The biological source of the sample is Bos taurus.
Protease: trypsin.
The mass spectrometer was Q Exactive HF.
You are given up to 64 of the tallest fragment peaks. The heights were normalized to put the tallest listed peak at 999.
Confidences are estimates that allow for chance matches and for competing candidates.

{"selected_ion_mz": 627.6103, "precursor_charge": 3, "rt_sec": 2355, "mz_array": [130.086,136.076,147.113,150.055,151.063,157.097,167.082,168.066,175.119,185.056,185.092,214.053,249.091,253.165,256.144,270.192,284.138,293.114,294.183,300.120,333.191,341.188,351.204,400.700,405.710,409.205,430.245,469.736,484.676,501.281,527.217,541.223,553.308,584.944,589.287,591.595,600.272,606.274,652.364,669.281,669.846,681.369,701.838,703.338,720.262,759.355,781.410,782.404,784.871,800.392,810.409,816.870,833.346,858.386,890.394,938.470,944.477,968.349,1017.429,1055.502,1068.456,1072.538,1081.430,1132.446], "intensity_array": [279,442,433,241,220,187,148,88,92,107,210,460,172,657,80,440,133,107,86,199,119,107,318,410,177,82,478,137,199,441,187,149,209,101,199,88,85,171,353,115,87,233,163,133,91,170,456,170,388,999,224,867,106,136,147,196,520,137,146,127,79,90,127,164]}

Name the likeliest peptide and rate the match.
  TM(+15.99)DDM(+15.99)GREIPSDAPWK | high

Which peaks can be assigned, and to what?
m/z 147.11: y_1
m/z 333.19: y_2
m/z 430.25: y_3
m/z 501.28: y_4
m/z 703.34: y_6
m/z 800.39: y_7
m/z 400.70: y_7 2+
m/z 701.84: y_12 2+
m/z 759.36: y_13 2+
m/z 816.87: y_14 2+
m/z 890.39: y_15 2+
m/z 249.09: b_2
m/z 968.35: b_8
m/z 484.68: b_8 2+
m/z 1081.43: b_9
m/z 541.22: b_9 2+
m/z 130.09: y_1-NH3
m/z 669.85: y_12-CH4SO 2+
m/z 784.87: y_14-CH4SO 2+
m/z 858.39: y_15-CH4SO 2+
m/z 185.09: b_2-CH4SO
m/z 300.12: b_3-CH4SO
m/z 1017.43: b_9-CH4SO
m/z 606.27: precursor-CH4SO 3+
Looks chimeric with: IRPGEQEQYESTIGFK (3+), giving b_2 270.19, y_2 294.18, y_3 351.20, b_5 553.31, y_6 652.36, b_6 681.37, y_7 781.41, b_7 810.41, b_8 938.47, y_8 944.48, y_9 1072.54